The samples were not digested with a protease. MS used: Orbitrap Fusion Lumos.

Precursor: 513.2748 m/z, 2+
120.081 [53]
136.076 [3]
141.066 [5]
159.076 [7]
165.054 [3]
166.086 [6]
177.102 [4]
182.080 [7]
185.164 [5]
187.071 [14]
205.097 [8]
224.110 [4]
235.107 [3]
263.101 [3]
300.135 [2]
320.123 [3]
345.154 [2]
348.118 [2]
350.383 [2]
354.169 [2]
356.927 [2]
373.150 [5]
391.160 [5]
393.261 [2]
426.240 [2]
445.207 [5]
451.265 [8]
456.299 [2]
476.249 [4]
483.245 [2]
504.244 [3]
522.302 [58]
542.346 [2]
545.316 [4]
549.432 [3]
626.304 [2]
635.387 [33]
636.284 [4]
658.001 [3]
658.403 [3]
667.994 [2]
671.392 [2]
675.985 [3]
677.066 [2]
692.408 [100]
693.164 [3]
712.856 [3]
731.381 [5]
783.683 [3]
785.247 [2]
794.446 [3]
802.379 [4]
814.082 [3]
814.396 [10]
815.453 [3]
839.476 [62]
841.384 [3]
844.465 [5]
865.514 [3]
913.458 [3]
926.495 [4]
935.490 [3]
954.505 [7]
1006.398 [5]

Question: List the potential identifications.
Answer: ADFGLARIY - very likely; or ADFGLARLY - long shot
The sequence fits with Ile and with Leu.

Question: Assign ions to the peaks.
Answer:
- 120.081: F immonium
- 136.076: Y immonium
- 159.076: a2
- 177.102: FG-CO internal
- 182.080: y1
- 187.071: b2
- 205.097: FG internal
- 235.107: DF-CO internal
- 263.101: DF internal
- 320.123: DFG internal
- 373.150: b4-H2O
- 391.160: b4
- 451.265: y3
- 476.249: a5
- 504.244: b5
- 522.302: y4
- 635.387: y5
- 692.408: y6
- 731.381: b7
- 839.476: y7
- 844.465: b8
- 954.505: y8

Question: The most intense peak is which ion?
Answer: The annotation at m/z 692.408 is y6, which stands for the last 6 residues (GLARIY), charge 1+.

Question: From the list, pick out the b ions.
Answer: b2, b4, b5, b7 and b8.

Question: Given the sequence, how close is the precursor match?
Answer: Against the calculated m/z of 513.2744, the error is +0.8 ppm.